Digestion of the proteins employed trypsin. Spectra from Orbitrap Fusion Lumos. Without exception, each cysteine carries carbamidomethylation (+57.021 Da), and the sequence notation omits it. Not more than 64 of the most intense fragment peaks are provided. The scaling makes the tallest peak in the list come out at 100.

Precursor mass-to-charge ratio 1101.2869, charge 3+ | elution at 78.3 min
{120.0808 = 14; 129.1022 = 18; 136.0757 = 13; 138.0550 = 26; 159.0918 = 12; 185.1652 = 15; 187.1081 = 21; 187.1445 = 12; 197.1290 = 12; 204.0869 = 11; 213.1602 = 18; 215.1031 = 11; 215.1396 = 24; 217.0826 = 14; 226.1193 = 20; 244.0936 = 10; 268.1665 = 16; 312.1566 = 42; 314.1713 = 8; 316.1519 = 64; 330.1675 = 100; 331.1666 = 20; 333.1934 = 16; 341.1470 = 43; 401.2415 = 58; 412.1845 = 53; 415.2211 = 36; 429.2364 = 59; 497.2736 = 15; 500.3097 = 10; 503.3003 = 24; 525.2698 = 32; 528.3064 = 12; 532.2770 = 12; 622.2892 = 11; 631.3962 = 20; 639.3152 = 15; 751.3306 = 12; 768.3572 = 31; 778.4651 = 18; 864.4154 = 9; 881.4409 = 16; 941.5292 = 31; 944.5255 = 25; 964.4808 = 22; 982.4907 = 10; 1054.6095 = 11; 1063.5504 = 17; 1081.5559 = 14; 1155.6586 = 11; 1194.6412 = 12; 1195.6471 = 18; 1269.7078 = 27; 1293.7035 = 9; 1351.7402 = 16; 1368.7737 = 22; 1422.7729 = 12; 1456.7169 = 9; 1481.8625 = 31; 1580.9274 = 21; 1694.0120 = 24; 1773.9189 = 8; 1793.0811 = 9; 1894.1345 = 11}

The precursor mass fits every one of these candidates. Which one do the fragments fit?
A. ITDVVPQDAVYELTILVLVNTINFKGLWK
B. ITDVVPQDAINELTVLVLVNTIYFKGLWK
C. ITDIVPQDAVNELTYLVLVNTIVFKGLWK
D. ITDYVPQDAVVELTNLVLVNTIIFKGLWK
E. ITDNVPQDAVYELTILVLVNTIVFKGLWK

B, ITDVVPQDAINELTVLVLVNTIYFKGLWK.

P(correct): 99%
Peaks accounted for: 120.0808 = imm F, 129.1022 = y1-H2O, 136.0757 = imm Y, 159.0918 = imm W, 185.1652 = int. VL-CO, 187.1081 = int. DV-CO, 187.1445 = a2, 197.1290 = b2-H2O, 213.1602 = int. VL, 215.1031 = int. DV, 215.1396 = b2, 217.0826 = int. TD, 226.1193 = int. PQ, 244.0936 = int. QD, 312.1566 = b3-H2O, 314.1713 = int. DVV, 316.1519 = int. TDV, 330.1675 = b3, 333.1934 = y2, 341.1470 = int. PQD, 401.2415 = a4, 412.1845 = int. PQDA, 415.2211 = int. TDVV, 429.2364 = b4, 500.3097 = a5, 503.3003 = y4, 525.2698 = int. TIYF, 528.3064 = b5, 631.3962 = y5, 639.3152 = int. PQDAIN, 778.4651 = y6, 941.5292 = y7, 1054.6095 = y8, 1155.6586 = y9, 1269.7078 = y10, 1351.7402 = y11-NH3, 1368.7737 = y11, 1481.8625 = y12, 1580.9274 = y13, 1694.0120 = y14, 1793.0811 = y15, 1894.1345 = y16